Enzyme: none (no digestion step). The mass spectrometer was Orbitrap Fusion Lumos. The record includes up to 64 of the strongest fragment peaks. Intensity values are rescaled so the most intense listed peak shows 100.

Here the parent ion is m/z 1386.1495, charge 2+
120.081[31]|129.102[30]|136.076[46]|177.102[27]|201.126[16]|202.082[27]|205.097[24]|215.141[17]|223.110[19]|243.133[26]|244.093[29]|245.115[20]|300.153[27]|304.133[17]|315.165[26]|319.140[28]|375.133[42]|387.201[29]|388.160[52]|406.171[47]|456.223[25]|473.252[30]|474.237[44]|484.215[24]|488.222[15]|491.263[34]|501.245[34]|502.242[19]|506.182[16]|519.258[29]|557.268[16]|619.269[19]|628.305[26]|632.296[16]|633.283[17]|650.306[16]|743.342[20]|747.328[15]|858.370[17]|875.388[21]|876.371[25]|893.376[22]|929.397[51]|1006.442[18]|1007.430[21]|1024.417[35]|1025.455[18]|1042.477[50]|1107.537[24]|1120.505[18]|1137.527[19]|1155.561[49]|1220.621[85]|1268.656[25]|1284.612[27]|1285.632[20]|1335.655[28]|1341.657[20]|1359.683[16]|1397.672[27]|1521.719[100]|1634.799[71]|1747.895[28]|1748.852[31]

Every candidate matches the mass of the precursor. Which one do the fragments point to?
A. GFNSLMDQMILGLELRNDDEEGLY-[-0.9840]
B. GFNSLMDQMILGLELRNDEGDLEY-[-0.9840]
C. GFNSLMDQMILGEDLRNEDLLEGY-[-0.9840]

Best fit: C

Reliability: 99%
Peak labels:
120.08,imm F
136.08,imm Y
177.10,a2
202.08,int NS
205.10,b2
243.13,int LE
244.09,int DQ
300.15,int LGE
315.17,int NSL
319.14,b3
375.13,int MDQ
388.16,b4-H2O
406.17,b4
491.26,a5
501.25,b5-H2O
519.26,b5
632.30,b6-H2O
650.31,b6
875.39,b8-H2O
876.37,b8-NH3
893.38,b8
1024.42,b9
1107.54,y9
1137.53,b10
1220.62,y10
1335.66,y11
1521.72,y13
1634.80,y14
1747.90,y15